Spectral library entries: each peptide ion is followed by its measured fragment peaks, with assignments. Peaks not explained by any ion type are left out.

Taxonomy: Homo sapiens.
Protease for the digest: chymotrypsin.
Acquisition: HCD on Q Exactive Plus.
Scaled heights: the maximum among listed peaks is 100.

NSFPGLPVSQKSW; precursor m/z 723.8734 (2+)
101.071[6] (immonium Q)
120.081[100] (immonium F)
155.081[20] (int PG)
174.087[11] (a2)
184.072[6] (b2-H2O)
197.128[6] (int PV)
202.082[32] (b2)
205.097[7] (y1)
216.098[8] (int SQ)
268.165[20] (int PGL)
292.131[13] (y2)
302.150[5] (int FPG)
331.140[27] (b3-H2O)
332.122[9] (b3-NH3)
344.193[8] (int SQK)
349.151[41] (b3)
412.219[9] (int PVSQ)
420.225[16] (y3)
464.290[7] (int PGLPV)
540.315[25] (int PVSQK)
549.801[20] (y10 2+)
614.330[6] (y11-H2O 2+)
623.336[7] (y11 2+)
635.315[14] (y5)
831.436[61] (y7)
1001.546[6] (y9)
1098.594[61] (y10)
Probability: 99%

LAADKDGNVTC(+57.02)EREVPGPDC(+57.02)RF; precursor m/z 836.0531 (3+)
157.134[36] (a2)
185.128[64] (b2)
244.129[22] (int DK)
256.165[12] (b3)
258.110[7] (int AAD)
315.167[8] (int ADK)
367.164[9] (int PGPD)
371.192[26] (b4)
424.690[15] (y7 2+)
482.217[98] (y3)
499.290[6] (b5)
614.311[16] (b6)
616.799[13] (y10 2+)
750.999[21] (y19 3+)
761.335[7] (y12 2+)
774.681[69] (y20 3+)
780.367[7] (b14 2+)
798.358[46] (y21 3+)
811.857[29] (y13 2+)
829.895[22] (b15 2+)
830.054[25] (precursor-H2O 3+)
830.386[46] (precursor-NH3 3+)
831.347[8] (y7-NH3)
848.370[42] (y7)
861.385[13] (y14 2+)
918.419[8] (y15 2+)
946.921[75] (y16 2+)
995.924[6] (y17-NH3 2+)
1004.436[100] (y17 2+)
1012.970[42] (b19 2+)
1068.486[33] (y18 2+)
1117.490[6] (y19-NH3 2+)
1125.997[22] (y19 2+)
1161.516[39] (y20 2+)
1197.035[6] (y21 2+)
Probability: 99%

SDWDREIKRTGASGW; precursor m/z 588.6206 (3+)
102.055[8] (immonium E)
159.092[62] (immonium W)
175.071[8] (a2)
203.066[9] (b2)
205.097[60] (y1)
262.119[31] (y2)
488.271[6] (y9 2+)
521.265[8] (y13 3+)
630.844[11] (y11 2+)
679.353[21] (y12-H2O 2+)
688.359[12] (y12 2+)
708.356[19] (b12 2+)
734.355[7] (y7)
742.866[23] (b13-H2O 2+)
751.871[18] (b13 2+)
771.370[17] (b14-H2O 2+)
780.381[100] (b14 2+)
Probability: 99%